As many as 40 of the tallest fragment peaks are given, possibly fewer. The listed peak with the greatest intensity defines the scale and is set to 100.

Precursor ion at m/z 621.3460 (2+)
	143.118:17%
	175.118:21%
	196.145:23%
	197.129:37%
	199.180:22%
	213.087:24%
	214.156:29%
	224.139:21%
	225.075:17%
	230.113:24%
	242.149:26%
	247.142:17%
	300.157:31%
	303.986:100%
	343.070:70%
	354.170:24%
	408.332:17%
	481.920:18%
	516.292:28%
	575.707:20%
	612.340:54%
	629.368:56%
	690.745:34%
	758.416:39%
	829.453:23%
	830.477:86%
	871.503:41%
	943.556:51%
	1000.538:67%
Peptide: QLELELNNIR, 99%
Theoretical neutral mass: 1240.6776 Da | Error: -0.1 ppm | Intensity explained: 39% | Bond coverage: 6 of 9 | Protein match: Coronin (coro2ba, A0A8M9PPU8) | Observed mass: 1240.677 Da
Ions assigned:
175.118,y1
214.156,a2
224.139,b2-H2O
242.149,b2
354.170,b3-NH3
516.292,y4
612.340,precursor-H2O(2+)
629.368,y5
758.416,y6
871.503,y7
1000.538,y8

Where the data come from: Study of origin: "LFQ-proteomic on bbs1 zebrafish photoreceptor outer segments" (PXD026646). Sample origin: Danio rerio. The sample: material: photoreceptor outer segments (retina); genotype: bbs1 knockout; time: adult, 5 months; extract: sucrose gradient enriched outer segments. Protease used: trypsin. Measured on Q Exactive HF (HCD).